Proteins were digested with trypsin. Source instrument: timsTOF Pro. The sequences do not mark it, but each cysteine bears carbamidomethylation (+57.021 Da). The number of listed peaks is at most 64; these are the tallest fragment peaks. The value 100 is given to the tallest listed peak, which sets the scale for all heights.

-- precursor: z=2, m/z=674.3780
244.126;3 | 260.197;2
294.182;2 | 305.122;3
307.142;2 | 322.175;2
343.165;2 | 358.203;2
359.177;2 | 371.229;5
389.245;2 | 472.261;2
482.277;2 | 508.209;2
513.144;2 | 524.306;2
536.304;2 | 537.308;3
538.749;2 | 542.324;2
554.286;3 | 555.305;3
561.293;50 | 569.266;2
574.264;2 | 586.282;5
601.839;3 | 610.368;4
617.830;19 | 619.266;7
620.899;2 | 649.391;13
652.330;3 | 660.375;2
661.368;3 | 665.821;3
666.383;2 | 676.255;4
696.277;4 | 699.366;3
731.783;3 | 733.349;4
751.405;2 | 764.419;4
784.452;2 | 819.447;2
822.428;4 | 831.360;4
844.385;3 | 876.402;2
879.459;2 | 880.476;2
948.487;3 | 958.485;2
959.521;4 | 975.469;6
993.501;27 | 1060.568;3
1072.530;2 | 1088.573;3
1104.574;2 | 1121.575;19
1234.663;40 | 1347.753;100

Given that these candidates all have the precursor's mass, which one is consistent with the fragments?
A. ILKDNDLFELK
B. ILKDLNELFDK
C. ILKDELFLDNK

A, peptide ILKDNDLFELK.

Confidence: 99%
Matched peaks: 260.197 (y2), 371.229 (y3-H2O), 389.245 (y3), 536.304 (y4), 561.293 (y9++), 617.830 (y10++), 649.391 (y5), 699.366 (b6), 764.419 (y6), 959.521 (b8), 975.469 (y8-H2O), 993.501 (y8), 1060.568 (a9), 1088.573 (b9), 1104.574 (y9-NH3), 1121.575 (y9), 1234.663 (y10), 1347.753 (precursor)